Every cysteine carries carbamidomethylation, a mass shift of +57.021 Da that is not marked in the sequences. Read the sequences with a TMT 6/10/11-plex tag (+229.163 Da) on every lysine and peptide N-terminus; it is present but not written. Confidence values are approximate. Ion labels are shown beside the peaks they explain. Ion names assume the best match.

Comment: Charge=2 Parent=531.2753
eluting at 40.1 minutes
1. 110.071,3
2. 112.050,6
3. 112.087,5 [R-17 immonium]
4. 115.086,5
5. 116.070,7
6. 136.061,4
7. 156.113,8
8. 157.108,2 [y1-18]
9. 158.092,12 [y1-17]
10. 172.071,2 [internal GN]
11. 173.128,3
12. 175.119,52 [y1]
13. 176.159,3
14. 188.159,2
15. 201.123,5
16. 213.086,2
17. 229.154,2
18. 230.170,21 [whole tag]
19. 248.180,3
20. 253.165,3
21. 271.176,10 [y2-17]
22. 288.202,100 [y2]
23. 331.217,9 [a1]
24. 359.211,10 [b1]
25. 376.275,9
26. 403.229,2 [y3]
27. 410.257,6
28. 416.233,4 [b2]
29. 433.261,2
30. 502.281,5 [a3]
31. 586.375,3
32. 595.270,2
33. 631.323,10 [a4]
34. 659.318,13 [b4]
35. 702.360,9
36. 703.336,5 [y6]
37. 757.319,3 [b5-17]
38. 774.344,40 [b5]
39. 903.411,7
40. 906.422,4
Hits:
* EGNEDIR [95%]
Elemental formula: C40[13C]4H73N12[15N]O17; Precursor error: +0.8 ppm; From protein: Syntaxin-18 (STX18, Q9P2W9); Residues: 297-303; Protein's organism: Homo sapiens; Observed mass: 1060.536 Da

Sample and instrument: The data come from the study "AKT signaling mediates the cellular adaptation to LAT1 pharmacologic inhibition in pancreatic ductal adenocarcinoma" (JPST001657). Organism(s): Homo sapiens. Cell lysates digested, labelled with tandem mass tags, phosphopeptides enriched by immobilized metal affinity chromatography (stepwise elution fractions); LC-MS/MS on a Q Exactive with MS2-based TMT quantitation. Experimental condition: strain: MIA PaCa-2; material: cells. Digested with trypsin. For these measurements the instrument was Q Exactive.